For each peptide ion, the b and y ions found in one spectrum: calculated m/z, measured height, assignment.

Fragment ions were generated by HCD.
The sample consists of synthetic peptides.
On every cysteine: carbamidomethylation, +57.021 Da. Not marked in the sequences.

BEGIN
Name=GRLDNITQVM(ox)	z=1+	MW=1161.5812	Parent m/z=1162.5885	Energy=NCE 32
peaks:
* {166.053, 72} <y1>
* {214.130, 80} <b2>
* {442.241, 999} <b4>
* {494.228, 108} <y4>
* {556.284, 144} <b5>
* {607.312, 126} <y5>
* {770.416, 79} <b7>
* {898.474, 182} <b8>
* {997.543, 517} <b9>
END

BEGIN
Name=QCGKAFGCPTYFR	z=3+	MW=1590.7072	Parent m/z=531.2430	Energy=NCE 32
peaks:
* {175.119, 199} <y1>
* {322.187, 62} <y2>
* {342.179, 330} <y5^2>
* {375.174, 53} <b7^2>
* {422.195, 29} <y6^2>
* {485.251, 220} <y3>
* {586.298, 232} <y4>
* {652.316, 90} <y11^2>
* {683.351, 999} <y5>
* {749.340, 40} <b7>
* {843.382, 81} <y6>
* {900.403, 86} <y7>
* {1047.472, 43} <y8>
* {1118.509, 43} <y9>
END

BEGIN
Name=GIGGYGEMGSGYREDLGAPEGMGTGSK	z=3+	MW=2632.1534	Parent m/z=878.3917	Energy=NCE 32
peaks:
* {147.113, 142} <y1>
* {171.113, 342} <b2>
* {228.134, 132} <b3>
* {234.145, 103} <y2>
* {285.156, 137} <b4>
* {291.166, 241} <y3>
* {392.214, 146} <y4>
* {432.200, 261} <y9^2>
* {449.235, 418} <y5>
* {580.276, 96} <y6>
* {637.297, 418} <y7>
* {752.857, 45} <y15^2>
* {765.320, 112} <b15^2>
* {765.324, 112} <b8>
* {766.340, 118} <y8>
* {862.899, 127} <y17^2>
* {863.393, 999} <y9>
* {906.415, 100} <y18^2>
* {934.418, 74} <b19^2>
* {934.430, 74} <y10>
* {934.926, 518} <y19^2>
* {991.451, 266} <y11>
* {1000.446, 461} <y20^2>
* {1064.967, 89} <y21^2>
* {1093.478, 538} <y22^2>
* {1104.535, 161} <y12>
* {1175.010, 122} <y23^2>
* {1203.521, 88} <y24^2>
* {1219.562, 43} <y13>
* {1232.031, 351} <y25^2>
END

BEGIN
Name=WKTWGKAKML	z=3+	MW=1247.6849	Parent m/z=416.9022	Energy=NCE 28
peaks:
* {132.102, 569} <y1>
* {263.142, 83} <y2>
* {295.688, 28} <y5^2>
* {315.182, 33} <b2>
* {391.237, 39} <y3>
* {417.239, 999} <y7^2>
* {462.274, 97} <y4>
* {467.763, 240} <y8^2>
* {493.782, 29} <b8^2>
* {531.810, 326} <y9^2>
* {559.302, 52} <b9^2>
* {647.391, 184} <y6>
* {833.470, 84} <y7>
* {934.518, 47} <y8>
END

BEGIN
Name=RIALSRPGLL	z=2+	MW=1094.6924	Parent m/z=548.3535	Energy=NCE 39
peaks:
* {132.102, 200} <y1>
* {245.186, 159} <y2>
* {270.192, 61} <b2>
* {302.207, 23} <y3>
* {341.230, 96} <b3>
* {349.227, 447} <b6^2>
* {399.260, 358} <y4>
* {426.264, 92} <b8^2>
* {454.314, 289} <b4>
* {482.806, 130} <b9^2>
* {541.346, 302} <b5>
* {555.361, 46} <y5>
* {642.393, 178} <y6>
* {697.447, 29} <b6>
* {755.477, 221} <y7>
* {826.515, 999} <y8>
* {939.599, 563} <y9>
END

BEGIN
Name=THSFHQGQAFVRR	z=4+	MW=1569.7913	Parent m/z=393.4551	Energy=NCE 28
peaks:
* {175.119, 169} <y1>
* {215.648, 13} <y3^2>
* {239.114, 305} <b2>
* {289.182, 36} <y4^2>
* {305.640, 83} <b5^2>
* {321.182, 14} <y8^3>
* {324.701, 52} <y5^2>
* {326.146, 69} <b3>
* {331.220, 9} <y2>
* {366.869, 506} <y9^3>
* {369.670, 59} <b6^2>
* {388.730, 63} <y6^2>
* {398.180, 8} <b7^2>
* {414.200, 7} <b11^3>
* {415.892, 98} <y10^3>
* {417.241, 882} <y7^2>
* {430.288, 9} <y3>
* {444.902, 566} <y11^3>
* {462.210, 24} <b8^2>
* {466.234, 11} <b12^3>
* {481.270, 999} <y8^2>
* {490.588, 195} <y12^3>
* {497.728, 15} <b9^2>
* {549.799, 308} <y9^2>
* {577.357, 10} <y4>
* {610.273, 45} <b5>
* {623.334, 76} <y10^2>
* {648.394, 11} <y5>
* {666.850, 83} <y11^2>
END